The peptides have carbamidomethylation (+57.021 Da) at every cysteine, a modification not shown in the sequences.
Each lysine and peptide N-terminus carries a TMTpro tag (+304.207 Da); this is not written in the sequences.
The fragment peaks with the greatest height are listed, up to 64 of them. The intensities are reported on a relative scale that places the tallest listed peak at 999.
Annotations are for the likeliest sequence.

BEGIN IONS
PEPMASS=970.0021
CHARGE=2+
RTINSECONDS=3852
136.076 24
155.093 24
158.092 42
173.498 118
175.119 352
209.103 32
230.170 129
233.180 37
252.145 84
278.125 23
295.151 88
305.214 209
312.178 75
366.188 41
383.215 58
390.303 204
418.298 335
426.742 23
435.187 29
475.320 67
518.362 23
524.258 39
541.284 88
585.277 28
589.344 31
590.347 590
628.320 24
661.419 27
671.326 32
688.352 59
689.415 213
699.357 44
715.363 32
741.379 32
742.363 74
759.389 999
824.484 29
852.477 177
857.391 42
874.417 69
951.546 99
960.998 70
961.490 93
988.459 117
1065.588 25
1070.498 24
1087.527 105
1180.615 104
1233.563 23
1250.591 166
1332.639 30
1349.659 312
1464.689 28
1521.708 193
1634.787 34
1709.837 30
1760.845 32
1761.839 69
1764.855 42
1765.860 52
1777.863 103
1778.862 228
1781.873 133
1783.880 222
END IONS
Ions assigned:
175.119  y1 +R
312.178  y2 +H
383.215  y3 +A
541.284  y5 +GT
688.352  y6 +F
759.389  y7 +A
874.417  y8 +D
988.459  y9 +N
1087.527  y10 +V
1250.591  y11 +Y
1349.659  y12 +V
1464.689  y13 +D
1521.708  y14 +G
418.298  b1 +L
475.320  b2 +G
590.347  b3 +D
689.415  b4 +V
852.477  b5 +Y
951.546  b6 +V
1065.588  b7 +N
1180.615  b8 +D
158.092  y1-NH3
295.151  y2-NH3
366.188  y3-NH3
524.258  y5-NH3
671.326  y6-NH3
741.379  y7-H2O
742.363  y7-NH3
857.391  y8-NH3
1070.498  y10-NH3
1233.563  y11-NH3
1332.639  y12-NH3
390.303  a1
661.419  a4
824.484  a5
960.998  precursor-H2O++
961.490  precursor-NH3++
209.103  AH internal
435.187  GDVY internal
136.076  Y immonium
305.214  tag ion
Ranked matches: {"LGDVYVNDAFGTAHR": "99%"}
PTMs: only the fixed ones
Molecular formula: C80[13C]7H132N22[15N]2O26
Mass error: -1.2 ppm
Intensity explained: 78%
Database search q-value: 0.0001
Precursor neutral mass: 1937.990 Da

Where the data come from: The origin of the sample is Rattus norvegicus. Conditions of this sample: material: whole brain. The protein sample was treated with trypsin for digestion. The mass spectrometer used was Orbitrap Fusion, with HCD as the fragmentation method.